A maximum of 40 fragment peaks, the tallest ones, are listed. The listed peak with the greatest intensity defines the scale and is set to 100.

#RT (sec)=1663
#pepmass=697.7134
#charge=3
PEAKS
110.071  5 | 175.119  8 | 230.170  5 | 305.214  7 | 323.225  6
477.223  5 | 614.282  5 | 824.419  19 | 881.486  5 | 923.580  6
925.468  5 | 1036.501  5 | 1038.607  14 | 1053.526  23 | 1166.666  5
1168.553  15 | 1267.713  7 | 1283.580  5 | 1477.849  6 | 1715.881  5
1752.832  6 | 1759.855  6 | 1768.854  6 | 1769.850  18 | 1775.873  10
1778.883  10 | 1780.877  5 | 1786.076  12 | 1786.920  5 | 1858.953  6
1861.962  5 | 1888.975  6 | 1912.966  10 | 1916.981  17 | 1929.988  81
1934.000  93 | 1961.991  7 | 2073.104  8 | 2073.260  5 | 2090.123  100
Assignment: (+304.21)-AK(+304.21)DDQTPLHC(+57.02)AAR [secure]
Modified residues: a TMTpro tag on the N-terminus, a TMTpro tag on K2 and carbamidomethylation on C10 | Formula: C76[13C]14H149N23[15N]4O27S | Precursor mass error: -0.2 ppm | Intensity explained: 25% | Bond coverage: 9 of 12 | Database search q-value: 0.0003 | From protein: Ankyrin 1 (Ank1, A0A8I5ZJ94) | Location: 500-512
Labelled peaks:
1053.526  y(9)+
824.419  y(7)+
1168.553  y(10)+
1038.607  b(4)+
175.119  y(1)+
1267.713  b(6)+
305.214  tag ion
923.580  b(3)+
1477.849  b(8)+
1283.580  y(11)+
1036.501  y(9)-NH3+
1166.666  b(5)+
925.468  y(8)+
477.223  y(4)+
110.071  H immonium
614.282  y(5)+
1715.881  y(12)+

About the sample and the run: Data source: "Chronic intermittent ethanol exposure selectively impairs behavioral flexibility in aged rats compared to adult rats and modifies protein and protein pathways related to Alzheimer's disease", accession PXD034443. Origin (species): Rattus norvegicus. Experimental condition: material: hippocampus; time: aged (70 weeks old at start); tmt mix: ethanol gavage and water gavage rats; fraction: 2. Cleaved with trypsin. These spectra were measured on Q Exactive HF.